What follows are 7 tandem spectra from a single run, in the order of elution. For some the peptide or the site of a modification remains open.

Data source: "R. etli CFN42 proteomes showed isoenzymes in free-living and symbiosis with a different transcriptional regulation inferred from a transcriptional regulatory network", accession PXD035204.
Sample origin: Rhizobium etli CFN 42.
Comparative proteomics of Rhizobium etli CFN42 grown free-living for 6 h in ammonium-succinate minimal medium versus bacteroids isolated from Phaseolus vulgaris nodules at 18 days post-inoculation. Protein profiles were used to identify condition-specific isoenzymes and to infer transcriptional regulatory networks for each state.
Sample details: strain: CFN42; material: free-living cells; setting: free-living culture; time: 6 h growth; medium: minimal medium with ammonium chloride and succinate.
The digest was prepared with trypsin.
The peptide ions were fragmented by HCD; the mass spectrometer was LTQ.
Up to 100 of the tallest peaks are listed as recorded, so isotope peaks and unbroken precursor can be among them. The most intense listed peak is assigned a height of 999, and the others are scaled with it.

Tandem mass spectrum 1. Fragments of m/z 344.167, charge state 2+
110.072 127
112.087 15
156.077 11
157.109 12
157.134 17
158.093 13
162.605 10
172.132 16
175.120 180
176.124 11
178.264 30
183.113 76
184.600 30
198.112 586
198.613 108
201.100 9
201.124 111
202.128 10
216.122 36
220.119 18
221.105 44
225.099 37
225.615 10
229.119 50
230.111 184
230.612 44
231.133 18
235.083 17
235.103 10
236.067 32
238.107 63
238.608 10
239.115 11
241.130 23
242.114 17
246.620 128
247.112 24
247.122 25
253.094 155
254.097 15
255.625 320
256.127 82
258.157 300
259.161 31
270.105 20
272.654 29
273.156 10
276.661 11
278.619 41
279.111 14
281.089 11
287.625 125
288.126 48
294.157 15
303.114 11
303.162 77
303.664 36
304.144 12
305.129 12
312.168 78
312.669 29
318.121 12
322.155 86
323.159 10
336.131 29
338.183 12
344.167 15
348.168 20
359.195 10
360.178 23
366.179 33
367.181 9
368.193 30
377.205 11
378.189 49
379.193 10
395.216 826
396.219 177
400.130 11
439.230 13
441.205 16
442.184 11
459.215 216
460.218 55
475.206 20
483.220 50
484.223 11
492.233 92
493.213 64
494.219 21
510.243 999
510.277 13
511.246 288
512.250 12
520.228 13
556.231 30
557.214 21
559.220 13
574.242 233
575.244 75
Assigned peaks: no ion series assigned
Best candidate: no confident match

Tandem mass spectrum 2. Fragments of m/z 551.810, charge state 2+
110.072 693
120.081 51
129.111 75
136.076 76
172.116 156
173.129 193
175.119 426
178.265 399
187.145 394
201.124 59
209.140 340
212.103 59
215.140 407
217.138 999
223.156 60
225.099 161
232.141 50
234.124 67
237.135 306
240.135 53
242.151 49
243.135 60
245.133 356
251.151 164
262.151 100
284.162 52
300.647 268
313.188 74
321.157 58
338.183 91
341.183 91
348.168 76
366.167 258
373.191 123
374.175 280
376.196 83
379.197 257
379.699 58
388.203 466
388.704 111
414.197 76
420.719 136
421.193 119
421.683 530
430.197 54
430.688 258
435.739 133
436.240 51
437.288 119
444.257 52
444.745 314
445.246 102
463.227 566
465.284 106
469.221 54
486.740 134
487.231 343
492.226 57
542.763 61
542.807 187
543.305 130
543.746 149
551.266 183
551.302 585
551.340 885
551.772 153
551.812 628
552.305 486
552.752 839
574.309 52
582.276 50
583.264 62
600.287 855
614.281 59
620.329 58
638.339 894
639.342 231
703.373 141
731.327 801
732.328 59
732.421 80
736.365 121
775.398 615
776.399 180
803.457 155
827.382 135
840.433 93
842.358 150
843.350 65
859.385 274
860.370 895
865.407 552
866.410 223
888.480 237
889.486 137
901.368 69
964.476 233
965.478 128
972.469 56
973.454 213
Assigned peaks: y_1 +R 175.12; y_6 638.34; y_7 +H 775.40; y_7++ 388.20; y_8 +L 888.48; y_8++ 444.75; b_2 +TL 215.14; b_4 +LH 465.28; y_4-H2O 436.24; y_6-H2O 620.33; y_7-H2O++ 379.20; y_8-H2O++ 435.74; a_2 187.15; a_4 437.29; precursor-H2O++ 542.81; precursor++ 551.81; PAA internal 240.14; LHS internal 338.18; H immonium 110.07; y_7-H2O++ iso1 379.70; y_7++ iso1 388.70; y_8++ iso1 445.25; precursor-H2O++ iso1 543.31; y_6 iso1 639.34; y_7 iso1 776.40; y_8 iso1 889.49
Best candidate: TLLHSPAAHR
Confidence: low, 55%
Further peaks fit a co-eluting peptide: MLQMHSNSR, 2+, precursor 552.26. Ions: b_2 245.13; y_2 262.15; b_3 373.19; y_3 376.20; y_4 463.23; y_5 600.29; y_6 731.33; y_7 859.39; y_8 972.47

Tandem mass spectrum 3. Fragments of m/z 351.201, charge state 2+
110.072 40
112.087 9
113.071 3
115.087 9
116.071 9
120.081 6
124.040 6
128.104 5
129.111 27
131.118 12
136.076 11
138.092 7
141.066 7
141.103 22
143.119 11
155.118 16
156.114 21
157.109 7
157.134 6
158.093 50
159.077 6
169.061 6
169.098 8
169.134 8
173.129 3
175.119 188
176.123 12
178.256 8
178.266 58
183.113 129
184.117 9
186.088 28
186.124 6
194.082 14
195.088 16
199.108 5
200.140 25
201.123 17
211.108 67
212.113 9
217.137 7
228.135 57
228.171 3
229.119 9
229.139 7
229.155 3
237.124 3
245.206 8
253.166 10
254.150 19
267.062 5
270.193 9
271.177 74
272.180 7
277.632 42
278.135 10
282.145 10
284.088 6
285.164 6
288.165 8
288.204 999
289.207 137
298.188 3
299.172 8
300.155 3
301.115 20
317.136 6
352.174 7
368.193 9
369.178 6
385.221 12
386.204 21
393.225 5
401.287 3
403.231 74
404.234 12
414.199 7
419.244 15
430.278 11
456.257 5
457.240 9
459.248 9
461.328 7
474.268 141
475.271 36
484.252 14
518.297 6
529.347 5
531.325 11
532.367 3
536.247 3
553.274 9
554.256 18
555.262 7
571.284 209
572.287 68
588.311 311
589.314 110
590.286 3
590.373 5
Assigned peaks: y_1 +R 175.12; y_2 +L 288.20; y_3 +D 403.23; y_4 +A 474.27; b_3 +GGI 228.14; b_4 +A 299.17; b_5 +D 414.20; y_1-H2O 157.11; y_1-NH3 158.09; y_2-H2O 270.19; y_2-NH3 271.18; y_3-H2O 385.22; y_3-NH3 386.20; y_4-H2O 456.26; y_4-NH3 457.24; a_3 200.14; DL-CO internal 201.12; DL internal 229.12; IAD internal 300.16; R-NH3 immonium 112.09; y_1 iso1 176.12; b_3 iso1 229.14; y_2-NH3 iso1 272.18; y_2 iso1 289.21; y_3 iso1 404.23; y_4 iso1 475.27
Best candidate: GGIADLR
Confidence: medium, 65%

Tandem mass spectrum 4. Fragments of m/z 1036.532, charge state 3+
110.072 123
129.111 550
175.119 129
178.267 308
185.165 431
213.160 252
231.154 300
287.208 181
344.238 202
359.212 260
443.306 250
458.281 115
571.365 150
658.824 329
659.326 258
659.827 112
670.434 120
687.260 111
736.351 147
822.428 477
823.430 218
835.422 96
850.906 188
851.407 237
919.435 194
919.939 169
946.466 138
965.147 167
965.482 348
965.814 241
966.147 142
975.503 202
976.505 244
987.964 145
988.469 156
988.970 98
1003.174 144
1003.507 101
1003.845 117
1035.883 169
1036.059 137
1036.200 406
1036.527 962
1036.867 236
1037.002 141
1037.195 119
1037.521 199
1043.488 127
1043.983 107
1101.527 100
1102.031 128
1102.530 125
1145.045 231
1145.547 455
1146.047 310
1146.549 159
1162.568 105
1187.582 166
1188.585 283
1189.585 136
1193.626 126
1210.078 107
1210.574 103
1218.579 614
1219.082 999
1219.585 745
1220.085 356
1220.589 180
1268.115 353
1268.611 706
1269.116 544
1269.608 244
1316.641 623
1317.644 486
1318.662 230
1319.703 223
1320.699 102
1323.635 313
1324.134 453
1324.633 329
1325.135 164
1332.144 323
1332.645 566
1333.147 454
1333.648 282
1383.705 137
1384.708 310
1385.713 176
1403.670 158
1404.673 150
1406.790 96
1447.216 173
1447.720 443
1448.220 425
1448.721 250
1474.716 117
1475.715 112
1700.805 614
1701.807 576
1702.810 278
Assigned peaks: no ion series assigned
Best candidate: not identified

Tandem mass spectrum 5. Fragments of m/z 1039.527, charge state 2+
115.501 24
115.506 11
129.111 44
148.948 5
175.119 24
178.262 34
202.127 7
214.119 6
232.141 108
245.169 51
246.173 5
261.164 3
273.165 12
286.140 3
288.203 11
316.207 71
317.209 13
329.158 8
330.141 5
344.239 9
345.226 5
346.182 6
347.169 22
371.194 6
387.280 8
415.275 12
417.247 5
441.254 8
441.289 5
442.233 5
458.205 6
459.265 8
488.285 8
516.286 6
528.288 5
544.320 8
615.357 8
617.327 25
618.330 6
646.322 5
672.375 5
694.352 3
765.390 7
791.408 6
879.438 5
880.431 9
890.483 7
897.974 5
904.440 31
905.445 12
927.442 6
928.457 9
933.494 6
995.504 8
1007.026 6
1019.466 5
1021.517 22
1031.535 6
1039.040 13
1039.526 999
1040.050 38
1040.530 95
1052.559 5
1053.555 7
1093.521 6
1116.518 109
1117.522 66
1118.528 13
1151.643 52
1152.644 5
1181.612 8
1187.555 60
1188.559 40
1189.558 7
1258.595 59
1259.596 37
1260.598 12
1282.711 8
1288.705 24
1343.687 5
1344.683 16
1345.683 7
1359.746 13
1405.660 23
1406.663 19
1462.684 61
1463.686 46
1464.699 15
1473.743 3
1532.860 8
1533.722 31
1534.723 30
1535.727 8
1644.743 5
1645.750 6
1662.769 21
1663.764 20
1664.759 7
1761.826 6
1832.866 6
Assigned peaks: no ion series assigned
Best candidate: none found

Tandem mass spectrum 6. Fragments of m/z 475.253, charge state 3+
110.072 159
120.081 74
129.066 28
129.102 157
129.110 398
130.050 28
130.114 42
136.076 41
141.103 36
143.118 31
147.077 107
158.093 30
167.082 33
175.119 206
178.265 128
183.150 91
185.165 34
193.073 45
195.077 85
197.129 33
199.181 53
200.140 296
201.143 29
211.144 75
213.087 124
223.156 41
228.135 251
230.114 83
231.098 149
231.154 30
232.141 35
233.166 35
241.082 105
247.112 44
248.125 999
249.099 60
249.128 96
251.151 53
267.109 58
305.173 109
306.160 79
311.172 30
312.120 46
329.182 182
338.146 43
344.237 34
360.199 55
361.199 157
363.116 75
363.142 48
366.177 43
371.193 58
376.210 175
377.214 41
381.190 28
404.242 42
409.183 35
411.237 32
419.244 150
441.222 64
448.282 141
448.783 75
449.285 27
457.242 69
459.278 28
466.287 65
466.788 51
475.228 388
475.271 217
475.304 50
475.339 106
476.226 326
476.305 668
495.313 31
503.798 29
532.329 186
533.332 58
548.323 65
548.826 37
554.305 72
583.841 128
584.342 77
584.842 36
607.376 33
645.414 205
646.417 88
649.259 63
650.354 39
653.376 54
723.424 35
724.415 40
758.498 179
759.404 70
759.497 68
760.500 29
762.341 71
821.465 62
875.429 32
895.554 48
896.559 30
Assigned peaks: no ion series assigned
Best candidate: no peptide assigned
A peptide near this m/z would explain some peaks: EEAAEHLLLIMR, 3+, precursor 475.59. Ions: y_1 175.12; y_2 306.16; y_3 419.24; y_4 532.33; y_5 645.41; y_6 758.50; y_7 895.55

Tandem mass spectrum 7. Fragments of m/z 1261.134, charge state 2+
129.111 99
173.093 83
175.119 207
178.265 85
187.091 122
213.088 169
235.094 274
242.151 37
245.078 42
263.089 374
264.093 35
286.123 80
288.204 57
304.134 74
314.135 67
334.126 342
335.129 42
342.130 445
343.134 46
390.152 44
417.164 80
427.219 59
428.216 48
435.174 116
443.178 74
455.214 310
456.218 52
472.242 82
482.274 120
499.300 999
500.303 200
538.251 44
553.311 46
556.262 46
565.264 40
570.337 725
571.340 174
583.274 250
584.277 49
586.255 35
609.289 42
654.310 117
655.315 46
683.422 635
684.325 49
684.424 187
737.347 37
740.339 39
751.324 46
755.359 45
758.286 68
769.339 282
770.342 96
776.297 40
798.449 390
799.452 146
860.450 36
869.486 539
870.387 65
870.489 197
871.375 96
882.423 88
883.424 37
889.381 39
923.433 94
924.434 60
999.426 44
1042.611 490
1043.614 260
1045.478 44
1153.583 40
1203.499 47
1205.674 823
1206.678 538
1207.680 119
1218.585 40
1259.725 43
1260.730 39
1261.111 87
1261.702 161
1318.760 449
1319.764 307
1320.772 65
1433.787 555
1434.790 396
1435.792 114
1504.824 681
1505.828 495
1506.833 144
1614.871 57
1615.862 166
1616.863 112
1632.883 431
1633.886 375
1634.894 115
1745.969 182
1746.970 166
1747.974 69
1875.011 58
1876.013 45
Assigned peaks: no ion series assigned
Best candidate: unknown